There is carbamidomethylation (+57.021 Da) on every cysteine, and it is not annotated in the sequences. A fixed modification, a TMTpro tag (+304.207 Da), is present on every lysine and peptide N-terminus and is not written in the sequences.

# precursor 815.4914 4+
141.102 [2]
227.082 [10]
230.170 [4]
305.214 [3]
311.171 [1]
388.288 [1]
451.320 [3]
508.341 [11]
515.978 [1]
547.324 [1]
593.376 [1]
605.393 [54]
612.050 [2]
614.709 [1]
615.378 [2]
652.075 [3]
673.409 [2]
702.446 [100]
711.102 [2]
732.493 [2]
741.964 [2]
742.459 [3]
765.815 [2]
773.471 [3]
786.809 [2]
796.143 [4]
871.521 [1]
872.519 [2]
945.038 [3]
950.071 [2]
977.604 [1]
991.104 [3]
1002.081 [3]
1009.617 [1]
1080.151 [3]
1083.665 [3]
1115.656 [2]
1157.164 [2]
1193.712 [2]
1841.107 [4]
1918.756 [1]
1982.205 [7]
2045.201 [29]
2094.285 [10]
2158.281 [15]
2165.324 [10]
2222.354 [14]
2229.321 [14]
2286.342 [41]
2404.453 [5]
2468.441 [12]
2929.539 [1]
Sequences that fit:
#1 DNM[+15.9949]KKPVVGFIAGVTAPPGK: very strong, 99%
Formula: C124[13C]28H252N28[15N]8O38S; Mass error: +1.5 ppm; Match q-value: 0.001; Precursor neutral mass: 3257.936 Da
Fragment annotation: 702.446 y4, 605.393 y3, 2286.342 b13, 2045.201 b10, 2158.281 b11, 2222.354 b13-CH4SO, 2229.321 b12, 2468.441 b15-H2O, 508.341 y2, 2165.324 b12-CH4SO, 2094.285 b11-CH4SO, 1841.107 b8, 451.320 y1, 305.214 whole tag, 871.521 b7++, 515.978 b5+++

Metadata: Proteolytic enzyme: trypsin. Which instrument? Orbitrap Exploris 480. These are deconvoluted peaks, so an ion of higher charge, the precursor included, can appear at its 1+ m/z.